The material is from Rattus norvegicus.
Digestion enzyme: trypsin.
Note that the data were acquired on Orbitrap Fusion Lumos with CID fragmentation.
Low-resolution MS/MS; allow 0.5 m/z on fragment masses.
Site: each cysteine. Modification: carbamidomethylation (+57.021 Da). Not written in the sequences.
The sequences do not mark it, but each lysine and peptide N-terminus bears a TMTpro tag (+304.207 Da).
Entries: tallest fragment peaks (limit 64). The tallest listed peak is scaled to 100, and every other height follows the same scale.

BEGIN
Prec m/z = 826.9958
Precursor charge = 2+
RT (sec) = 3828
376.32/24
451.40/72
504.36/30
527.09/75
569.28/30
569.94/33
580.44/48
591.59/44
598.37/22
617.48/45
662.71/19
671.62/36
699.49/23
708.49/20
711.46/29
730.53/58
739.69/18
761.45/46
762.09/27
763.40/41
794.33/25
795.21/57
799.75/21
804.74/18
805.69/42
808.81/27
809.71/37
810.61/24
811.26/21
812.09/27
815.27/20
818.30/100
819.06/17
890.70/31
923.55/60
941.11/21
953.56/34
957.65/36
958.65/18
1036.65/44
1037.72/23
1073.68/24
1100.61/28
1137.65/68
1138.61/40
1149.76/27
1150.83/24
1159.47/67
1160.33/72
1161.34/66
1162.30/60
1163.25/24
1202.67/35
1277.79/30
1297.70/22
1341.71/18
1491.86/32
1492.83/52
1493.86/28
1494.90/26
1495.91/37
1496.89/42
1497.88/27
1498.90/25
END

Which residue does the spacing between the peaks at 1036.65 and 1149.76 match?
With a residue mass of 113.08, leucine or isoleucine (L/I) matches the gap of 113.11.

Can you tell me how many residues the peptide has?
9 residues long.

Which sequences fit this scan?
AQLLTNQEK
Confidence: confident

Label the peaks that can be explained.
818.30 [precursor-18^2+] | 451.40 [y1] | 923.55 [y5] | 730.53 [b4] | 580.44 [y2] | 617.48 [b3] | 1036.65 [y6] | 1202.67 [b8] | 504.36 [b2] | 1277.79 [y8] | 1149.76 [y7] | 376.32 [b1] | 1150.83 [y7 M+1] | 1073.68 [b7] | 1037.72 [y6 M+1] | 708.49 [y3]

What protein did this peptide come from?
Mitochondrial ribosomal protein S30 (Mrps30, A0A8I6AUY4), residues 453 to 461 (not unique: other genes encoding it, 1).

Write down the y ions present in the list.
y1, y2, y3, y5, y6, y7 and y8.

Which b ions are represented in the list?
b1, b2, b3, b4, b7 and b8.

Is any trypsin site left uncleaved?
Missed cleavages: none.